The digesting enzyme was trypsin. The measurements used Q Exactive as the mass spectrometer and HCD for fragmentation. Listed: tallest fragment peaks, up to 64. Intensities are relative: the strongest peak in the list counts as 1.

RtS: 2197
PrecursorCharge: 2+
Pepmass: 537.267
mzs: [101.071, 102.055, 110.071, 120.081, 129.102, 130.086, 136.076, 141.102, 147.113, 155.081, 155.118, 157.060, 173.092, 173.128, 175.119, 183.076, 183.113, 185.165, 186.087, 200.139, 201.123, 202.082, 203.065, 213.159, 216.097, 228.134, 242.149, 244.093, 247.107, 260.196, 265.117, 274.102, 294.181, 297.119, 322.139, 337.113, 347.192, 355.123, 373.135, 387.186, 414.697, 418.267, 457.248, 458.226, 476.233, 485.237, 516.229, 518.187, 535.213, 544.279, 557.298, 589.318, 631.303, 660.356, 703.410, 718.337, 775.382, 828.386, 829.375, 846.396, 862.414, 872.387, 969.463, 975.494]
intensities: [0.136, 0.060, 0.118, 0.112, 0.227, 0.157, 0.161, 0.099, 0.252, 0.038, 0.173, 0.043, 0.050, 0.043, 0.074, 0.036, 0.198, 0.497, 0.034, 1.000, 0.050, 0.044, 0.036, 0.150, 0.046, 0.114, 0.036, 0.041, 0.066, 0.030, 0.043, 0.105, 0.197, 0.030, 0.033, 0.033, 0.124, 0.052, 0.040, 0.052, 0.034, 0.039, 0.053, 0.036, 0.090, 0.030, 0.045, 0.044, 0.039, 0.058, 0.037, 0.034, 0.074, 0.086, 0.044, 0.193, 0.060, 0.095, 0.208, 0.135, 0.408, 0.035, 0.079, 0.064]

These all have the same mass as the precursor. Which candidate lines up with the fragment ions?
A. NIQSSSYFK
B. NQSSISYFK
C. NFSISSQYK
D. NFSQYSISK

(A)

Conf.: very strong
Peak annotations:
147.113,y(1)
294.181,y(2)
457.248,y(3)
544.279,y(4)
631.303,y(5)
718.337,y(6)
846.396,y(7)
228.134,b(2)
129.102,y(1)-H2O
130.086,y(1)-NH3
828.386,y(7)-H2O
829.375,y(7)-NH3
414.697,y(7)-H2O^2+
200.139,a(2)
216.097,int QS
242.149,int IQ
101.071,Q immonium
120.081,F immonium
136.076,Y immonium